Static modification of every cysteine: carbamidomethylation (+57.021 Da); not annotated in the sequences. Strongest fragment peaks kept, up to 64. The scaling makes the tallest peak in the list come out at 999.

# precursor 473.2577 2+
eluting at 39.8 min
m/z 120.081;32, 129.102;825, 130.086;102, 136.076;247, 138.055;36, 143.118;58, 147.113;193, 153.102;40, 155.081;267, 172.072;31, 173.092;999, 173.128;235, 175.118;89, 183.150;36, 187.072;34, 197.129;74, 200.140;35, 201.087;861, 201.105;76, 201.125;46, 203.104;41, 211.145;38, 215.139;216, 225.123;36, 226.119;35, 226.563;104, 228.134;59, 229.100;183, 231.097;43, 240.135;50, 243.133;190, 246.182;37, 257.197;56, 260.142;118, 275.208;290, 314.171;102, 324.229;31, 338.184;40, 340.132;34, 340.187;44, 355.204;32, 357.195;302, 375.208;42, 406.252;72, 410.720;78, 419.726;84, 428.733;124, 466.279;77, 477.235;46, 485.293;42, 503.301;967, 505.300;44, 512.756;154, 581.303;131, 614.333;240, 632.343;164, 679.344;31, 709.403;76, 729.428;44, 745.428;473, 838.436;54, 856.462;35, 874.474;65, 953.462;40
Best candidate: AELEPMKK
Probability correct: 99%
Other possibilities: -
Modifications: none
Mass error: +0.8 ppm
Explained intensity: 71%
Bonds covered: 7 of 7
Protein: Uncharacterized protein (Ferpe_1343, H9UD27)
Position in protein: 609-616
Organism: Fervidobacterium pennivorans
Residues the ladder does not order: none
Ions assigned: 173.092 (a(2)), 503.301 (y(4)), 201.087 (b(2)), 129.102 (y(1)-H2O), 745.428 (y(6)), 357.195 (internal PMK), 275.208 (y(2)), 614.333 (y(5)-H2O), 215.139 (internal EL-CO), 147.113 (y(1)), 243.133 (internal EL), 229.100 (internal PM), 632.343 (y(5)), 428.733 (y(7)-H2O 2+), 260.142 (internal MK), 314.171 (b(3)), 130.086 (y(1)-NH3), 201.105 (internal PM-CO), 406.252 (y(3)), 874.474 (y(7)), 257.197 (y(2)-H2O), 340.187 (internal LEP), 485.293 (y(4)-H2O), 225.123 (internal EL-H2O), 856.462 (y(7)-H2O)

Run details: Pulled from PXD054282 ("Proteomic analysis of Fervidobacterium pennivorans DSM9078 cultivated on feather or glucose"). Sample: Fervidobacterium pennivorans DSM 9078. The sample: strain: DSM 9078; genome: CP003260. Proteolysis: trypsin. Acquisition instrument: Orbitrap Exploris 480.